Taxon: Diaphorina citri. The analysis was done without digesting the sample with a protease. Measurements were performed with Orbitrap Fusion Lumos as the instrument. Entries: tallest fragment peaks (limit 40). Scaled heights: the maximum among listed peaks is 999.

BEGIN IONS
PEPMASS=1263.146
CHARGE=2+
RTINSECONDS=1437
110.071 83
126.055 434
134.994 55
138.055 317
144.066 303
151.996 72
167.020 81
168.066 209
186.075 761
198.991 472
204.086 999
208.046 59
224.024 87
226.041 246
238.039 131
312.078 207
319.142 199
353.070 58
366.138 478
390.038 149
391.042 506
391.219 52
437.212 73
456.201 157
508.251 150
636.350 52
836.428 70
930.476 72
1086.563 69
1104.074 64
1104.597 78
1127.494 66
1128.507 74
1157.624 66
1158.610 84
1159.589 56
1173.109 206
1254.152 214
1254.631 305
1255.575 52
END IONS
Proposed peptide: EVAHAKAEHLAIKAAAAHSYHHY
Certainty: 90%
Other contenders: n/a
Mods: none
Chemical formula: C114H169N35O31
Calculated monoisotopic mass: 2524.2724 Da
Explained intensity: 22%
Cleavages seen: 10 of 22
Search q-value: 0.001
Residues the ladder does not order: E1-H4, A7-E8, H9-L10, A14-Y20, H22-Y23
Annotation: [(1254.631, "parent-17^2"), (1254.152, "parent-18^2"), (319.142, "y2"), (456.201, "y3"), (508.251, "b5"), (110.071, "immonium H"), (1128.507, "y10 isotope"), (437.212, "b4"), (836.428, "b8"), (1086.563, "b10"), (1157.624, "b11"), (1127.494, "y10"), (1104.074, "b21^2"), (1255.575, "y11"), (636.350, "b6")]